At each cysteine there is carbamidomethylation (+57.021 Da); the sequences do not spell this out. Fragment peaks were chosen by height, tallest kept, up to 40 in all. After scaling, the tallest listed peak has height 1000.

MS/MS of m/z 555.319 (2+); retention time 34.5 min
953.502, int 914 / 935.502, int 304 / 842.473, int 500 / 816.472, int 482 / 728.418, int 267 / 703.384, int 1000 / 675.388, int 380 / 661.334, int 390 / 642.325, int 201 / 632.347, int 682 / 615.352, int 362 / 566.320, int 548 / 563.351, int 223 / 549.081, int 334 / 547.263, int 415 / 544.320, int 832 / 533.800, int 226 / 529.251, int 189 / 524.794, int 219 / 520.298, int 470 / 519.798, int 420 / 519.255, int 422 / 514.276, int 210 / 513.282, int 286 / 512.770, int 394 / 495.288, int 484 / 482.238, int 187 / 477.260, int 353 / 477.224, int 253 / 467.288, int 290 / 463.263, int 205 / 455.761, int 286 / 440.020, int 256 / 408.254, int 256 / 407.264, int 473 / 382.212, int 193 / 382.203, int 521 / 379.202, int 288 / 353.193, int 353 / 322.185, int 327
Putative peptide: ALT[Dehydrated]GGIAHLFK
Match probability: 0.90
Alternatives: none
Mods: dehydration on T3; Calculated mass: 1108.6393 Da; Backbone bonds with an ion: 8 of 10; Observed mass: 1108.623 Da; Stretches of unproven order: F10-K11
Peaks accounted for: 322.185 = int(IAH) | 382.212 = b5 | 407.264 = y3 | 463.263 = y9^2+ | 495.288 = b6 | 519.798 = y10^2+ | 520.298 = y10^2+ isotope | 544.320 = y4 | 566.320 = b7 | 615.352 = y5 | 675.388 = a8 | 703.384 = b8 | 816.472 = b9 | 842.473 = y8

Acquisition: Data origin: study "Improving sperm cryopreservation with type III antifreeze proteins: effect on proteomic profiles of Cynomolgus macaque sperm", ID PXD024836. The sample: organism: Macaca fascicularis; material: sperm. The digesting enzyme was trypsin. Acquisition was done on timsTOF Pro.